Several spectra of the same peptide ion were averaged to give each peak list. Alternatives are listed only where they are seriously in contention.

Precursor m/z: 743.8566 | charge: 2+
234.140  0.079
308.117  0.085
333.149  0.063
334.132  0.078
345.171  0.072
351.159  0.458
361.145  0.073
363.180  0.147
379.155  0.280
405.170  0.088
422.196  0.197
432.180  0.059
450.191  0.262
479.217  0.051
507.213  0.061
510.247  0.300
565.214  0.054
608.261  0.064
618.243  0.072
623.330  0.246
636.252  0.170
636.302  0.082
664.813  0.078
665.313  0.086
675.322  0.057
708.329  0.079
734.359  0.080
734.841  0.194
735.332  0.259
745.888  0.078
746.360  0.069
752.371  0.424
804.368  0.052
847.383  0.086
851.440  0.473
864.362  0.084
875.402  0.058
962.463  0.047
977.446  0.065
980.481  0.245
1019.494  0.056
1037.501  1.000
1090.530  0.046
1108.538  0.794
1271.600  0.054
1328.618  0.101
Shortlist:
1. ASGYAGEVELFESK	confident
PTMs: none; Chemical formula: C66H99N15O24; Monoisotopic mass: 1485.6987 Da; Bond coverage: 12 of 13; Stretches of unproven order: S13-K14
Peak assignments:
mz,ion
234.14,y2
363.18,y3
510.25,y4
623.33,y5
752.37,y6
851.44,y7
980.48,y8
1037.50,y9
1108.54,y10
1271.60,y11
636.30,y11(2+)
1328.62,y12
664.81,y12(2+)
708.33,y13(2+)
379.16,b4
450.19,b5
507.21,b6
636.25,b7
864.36,b9
977.45,b10
345.17,y3-H2O
734.36,y6-H2O
962.46,y8-H2O
1019.49,y9-H2O
1090.53,y10-H2O
361.15,b4-H2O
432.18,b5-H2O
618.24,b7-H2O
351.16,a4
422.20,a5
479.22,a6
608.26,a7
734.84,precursor-H2O(2+)
308.12,internal-SGY
665.31,y12(2+) M+1
735.33,precursor-H2O(2+) M+1

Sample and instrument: Organism of origin: Zea mays. The experiment used CID for fragmentation.